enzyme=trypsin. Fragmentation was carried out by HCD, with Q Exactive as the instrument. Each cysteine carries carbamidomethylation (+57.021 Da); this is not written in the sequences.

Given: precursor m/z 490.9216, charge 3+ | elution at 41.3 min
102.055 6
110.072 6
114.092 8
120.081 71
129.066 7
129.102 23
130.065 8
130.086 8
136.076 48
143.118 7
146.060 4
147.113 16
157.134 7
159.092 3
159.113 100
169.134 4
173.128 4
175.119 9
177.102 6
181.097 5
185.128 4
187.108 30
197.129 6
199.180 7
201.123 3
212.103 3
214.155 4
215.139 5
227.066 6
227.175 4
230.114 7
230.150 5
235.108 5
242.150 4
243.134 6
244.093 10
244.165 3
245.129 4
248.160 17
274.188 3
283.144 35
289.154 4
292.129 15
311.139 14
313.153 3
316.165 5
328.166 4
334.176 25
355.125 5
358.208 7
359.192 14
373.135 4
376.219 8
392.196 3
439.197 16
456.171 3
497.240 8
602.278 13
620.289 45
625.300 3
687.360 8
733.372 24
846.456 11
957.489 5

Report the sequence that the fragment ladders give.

The precursor m/z of 490.9216 at charge 3+ translates to a neutral mass of 1469.743 Da.

y ladder, read from the C-terminal end, beginning with water plus a proton (19.018):
y1 147.113: +128.095 = K
y2 248.160: +101.047 = T
y3 376.219: +128.059 = Q
y5 620.289: +244.070 = possibly D + E, or M(+15.99) + P
y6 733.372: +113.083 = L/I
y7 846.456: +113.084 = L/I
From: last y ion; to: whole peptide (MH+); difference: 624.29 = an unresolved gap

The b series is read from the N-terminus and starts from a proton (1.007):
b2 187.108: +186.101 = possibly S + V
b3 334.176: +147.068 = F
b4 497.240: +163.064 = Y
b5 625.300: +128.060 = Q

Putting the steps together: {186.101}FYQLL{244.070}QTK. This is not a full sequence. Mass does not tell L from I, so L stands for either.

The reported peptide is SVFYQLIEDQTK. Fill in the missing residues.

Gap 186.101 -> SV (186.100)
Gap 244.070 -> ED (244.070)
Its calculated mass is 1469.740 Da, and the precursor gives 1469.743.

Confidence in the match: confident
Fragment assignments: 159.113: a2; 120.081: imm F; 136.076: imm Y; 620.289: y5; 283.144: int(FY-CO); 187.108: b2; 334.176: b3; 733.372: y6; 129.102: y1-H2O; 248.160: y2; 439.197: int(FYQ); 147.113: y1; 292.129: int(YQ); 311.139: int(FY); 359.192: y3-NH3; 602.278: y5-H2O; 846.456: y7; 244.093: int(DQ); 130.086: y1-NH3; 497.240: b4; 376.219: y3; 230.114: int(QT); 358.208: y3-H2O; 199.180: int(LI-CO); 102.055: imm E; 243.134: int(IE); 355.125: int(EDQ-H2O); 215.139: int(IE-CO); 957.489: y8-NH3; 316.165: b3-H2O; 230.150: y2-H2O; 242.150: int(QL); 373.135: int(EDQ); 214.155: int(QL-CO); 227.175: int(LI); 212.103: int(QT-H2O); 625.300: b5